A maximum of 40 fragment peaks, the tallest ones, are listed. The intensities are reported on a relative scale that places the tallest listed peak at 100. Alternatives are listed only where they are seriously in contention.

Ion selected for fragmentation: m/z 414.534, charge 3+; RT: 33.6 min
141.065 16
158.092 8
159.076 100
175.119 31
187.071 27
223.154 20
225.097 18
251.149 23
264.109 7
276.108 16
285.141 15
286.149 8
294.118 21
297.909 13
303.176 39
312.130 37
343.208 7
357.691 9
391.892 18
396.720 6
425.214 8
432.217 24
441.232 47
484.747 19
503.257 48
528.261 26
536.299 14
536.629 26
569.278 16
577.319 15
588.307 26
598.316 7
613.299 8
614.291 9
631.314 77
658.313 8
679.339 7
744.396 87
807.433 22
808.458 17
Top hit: DASSHLQAEQR
How sure: very strong, 99%
PTMs: none
Calculated mass: 1240.5796 Da
Explained intensity: 72%
Bonds covered: 9 of 10
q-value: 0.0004
Neutral mass: 1240.580 Da
Order not shown by the fragments: D1-A2
Ion assignments:
mz,ion
175.119,y1
303.176,y2
432.217,y3
503.257,y4
631.314,y5
744.396,y6
441.232,y7++
484.747,y8++
528.261,y9++
187.071,b2
158.092,y1-NH3
286.149,y2-NH3
613.299,y5-H2O
614.291,y5-NH3
159.076,a2
223.154,int. HL-CO
225.097,int. SH
251.149,int. HL
294.118,int. SSH-H2O
312.130,int. SSH
425.214,int. SSHL

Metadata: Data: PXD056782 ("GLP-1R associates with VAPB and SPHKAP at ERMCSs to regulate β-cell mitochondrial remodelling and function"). Biological source: Rattus norvegicus. Sample conditions: material: beta cell line (insulinoma cells); extract: anti-FLAG co-immunoprecipitate, on-bead tryptic digest. enzyme=trypsin. Acquisition details: instrument Q Exactive, fragmentation HCD.